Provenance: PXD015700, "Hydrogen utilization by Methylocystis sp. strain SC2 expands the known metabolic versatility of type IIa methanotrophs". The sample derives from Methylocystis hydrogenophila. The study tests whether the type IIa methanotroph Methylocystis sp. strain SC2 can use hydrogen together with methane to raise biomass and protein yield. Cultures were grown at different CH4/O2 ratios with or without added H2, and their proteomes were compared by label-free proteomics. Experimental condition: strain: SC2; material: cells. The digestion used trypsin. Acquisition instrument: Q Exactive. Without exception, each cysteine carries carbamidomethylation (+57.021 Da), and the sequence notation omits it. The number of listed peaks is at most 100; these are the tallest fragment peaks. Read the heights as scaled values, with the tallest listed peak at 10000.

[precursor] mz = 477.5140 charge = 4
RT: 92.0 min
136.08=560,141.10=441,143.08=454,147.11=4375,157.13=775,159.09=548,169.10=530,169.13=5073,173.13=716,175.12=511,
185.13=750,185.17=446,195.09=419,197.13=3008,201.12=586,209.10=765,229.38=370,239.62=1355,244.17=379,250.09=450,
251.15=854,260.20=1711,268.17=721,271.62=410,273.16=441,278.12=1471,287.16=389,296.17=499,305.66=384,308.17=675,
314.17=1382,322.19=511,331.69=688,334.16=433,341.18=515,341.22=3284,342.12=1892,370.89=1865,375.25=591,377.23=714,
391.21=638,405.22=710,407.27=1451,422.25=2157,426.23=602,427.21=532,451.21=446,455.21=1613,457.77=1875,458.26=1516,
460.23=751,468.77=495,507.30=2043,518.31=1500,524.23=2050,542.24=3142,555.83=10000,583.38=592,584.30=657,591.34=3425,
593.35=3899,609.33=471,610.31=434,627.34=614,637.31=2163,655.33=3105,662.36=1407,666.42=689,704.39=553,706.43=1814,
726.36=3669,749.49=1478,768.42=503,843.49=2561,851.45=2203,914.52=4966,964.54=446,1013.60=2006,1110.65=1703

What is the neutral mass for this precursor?
Result 1906.027 Da; calc: (m/z − 1.00728) × 4.

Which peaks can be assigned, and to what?
y_9++ at 555.83, int. PV-CO at 169.13, y_7 at 914.52, y_1 at 147.11, y_4 at 593.35, b_7 at 726.36, y_10++ at 591.34, b_5 at 542.24, b_6 at 655.33, int. PV at 197.13, y_6 at 843.49, b_6-H2O at 637.31, y_6++ at 422.25, b_5-H2O at 524.23, y_8++ at 507.30, y_8 at 1013.60, b_3 at 342.12, y_7++ at 457.77, y_9+++ at 370.89, y_5 at 706.43, y_2 at 260.20, y_9 at 1110.65, b_4 at 455.21, int. PVAHI at 518.31, b_3-CH4SO at 278.12, y_3 at 407.27, b_7-CH4SO at 662.36, int. HI at 251.15, int. LA-CO at 157.13, int. AH at 209.10, int. LA at 185.13, int. APV at 268.17, int. IS-CO at 173.13, int. PVAH at 405.22, int. GHI at 308.17, int. HIWF at 584.30, b_4-CH4SO at 391.21, int. IS at 201.12, int. PVAHIW at 704.39, immonium W at 159.09, a_4 at 427.21, int. AP at 169.10, int. AHI at 322.19, int. AA at 143.08, int. AP-CO at 141.10, int. WF at 334.16, int. GH at 195.09, b_5++ at 271.62

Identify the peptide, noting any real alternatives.
M(ox)GHISLAAPVAHIWFLK, probability 99%

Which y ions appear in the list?
y1, y2, y3, y4, y5, y6, y7, y8, y9 and y10.